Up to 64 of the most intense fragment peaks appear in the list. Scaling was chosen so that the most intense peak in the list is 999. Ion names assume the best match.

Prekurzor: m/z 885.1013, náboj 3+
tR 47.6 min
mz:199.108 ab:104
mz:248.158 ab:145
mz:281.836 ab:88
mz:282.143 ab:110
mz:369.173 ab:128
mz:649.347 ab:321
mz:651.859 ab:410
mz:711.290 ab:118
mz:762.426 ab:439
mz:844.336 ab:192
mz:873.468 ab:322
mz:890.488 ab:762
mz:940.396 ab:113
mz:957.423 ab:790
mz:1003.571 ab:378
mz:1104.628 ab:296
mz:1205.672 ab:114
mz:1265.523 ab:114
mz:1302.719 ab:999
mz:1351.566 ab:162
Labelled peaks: 199.108 (internal PT), 248.158 (y2), 649.347 (y6), 651.859 (y12++), 762.426 (y7), 844.336 (b7), 873.468 (y8-NH3), 890.488 (y8), 940.396 (b8-NH3), 957.423 (b8), 1003.571 (y9), 1104.628 (y10), 1205.672 (y11), 1302.719 (y12), 1351.566 (b12)
Candidate peptides:
1. DNENKQDIYGSSPTTIQLNSSITK	fairly confident, 90%
Mods: none
Theoretical neutral mass: 2652.2879 Da
Matched intensity: 91%
Bonds covered: 10 of 23
Species: Saccharomyces cerevisiae
Stretches of unproven order: D1-D7, Y9-S12, N19-I22, T23-K24

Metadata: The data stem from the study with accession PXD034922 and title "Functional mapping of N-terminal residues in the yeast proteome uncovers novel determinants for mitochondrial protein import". Sample source (organism): Saccharomyces cerevisiae. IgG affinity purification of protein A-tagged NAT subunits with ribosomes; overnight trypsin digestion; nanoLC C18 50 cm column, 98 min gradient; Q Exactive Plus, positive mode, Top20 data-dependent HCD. Protein cleavage by trypsin. The peptide ions were fragmented by HCD.